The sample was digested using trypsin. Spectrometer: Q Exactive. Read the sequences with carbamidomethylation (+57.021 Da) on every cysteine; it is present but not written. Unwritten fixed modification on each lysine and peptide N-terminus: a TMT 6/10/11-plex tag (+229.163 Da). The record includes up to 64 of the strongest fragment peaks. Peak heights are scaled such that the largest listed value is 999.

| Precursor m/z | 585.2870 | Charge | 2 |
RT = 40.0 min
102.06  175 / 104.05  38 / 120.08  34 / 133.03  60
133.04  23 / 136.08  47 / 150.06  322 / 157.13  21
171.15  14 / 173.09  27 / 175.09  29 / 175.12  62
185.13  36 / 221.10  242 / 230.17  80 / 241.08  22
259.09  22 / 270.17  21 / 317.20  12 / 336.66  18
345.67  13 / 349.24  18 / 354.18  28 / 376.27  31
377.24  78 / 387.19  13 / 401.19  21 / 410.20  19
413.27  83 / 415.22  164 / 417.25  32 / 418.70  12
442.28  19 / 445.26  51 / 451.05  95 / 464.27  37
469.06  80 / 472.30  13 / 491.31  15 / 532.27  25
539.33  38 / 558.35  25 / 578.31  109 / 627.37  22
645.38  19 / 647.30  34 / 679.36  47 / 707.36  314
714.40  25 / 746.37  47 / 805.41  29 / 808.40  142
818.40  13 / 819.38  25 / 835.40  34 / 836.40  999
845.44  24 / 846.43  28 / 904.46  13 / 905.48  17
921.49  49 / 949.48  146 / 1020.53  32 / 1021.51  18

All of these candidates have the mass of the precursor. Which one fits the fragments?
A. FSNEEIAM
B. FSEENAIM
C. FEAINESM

The peptide is FSNEEIAM (A).

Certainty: high
Assigned peaks:
ion	m/z
y1	150.06
y2	221.10
b1	377.24
b2	464.27
b3	578.31
b4	707.36
b5	836.40
b6	949.48
b7	1020.53
b5-H2O	818.40
b5-NH3	819.38
a1	349.24
a4	679.36
a5	808.40
a6	921.49
internal IA-CO	157.13
internal IA	185.13
internal EE-H2O	241.08
internal EE	259.09
immonium E	102.06
immonium M	104.05
immonium F	120.08
intact tag	230.17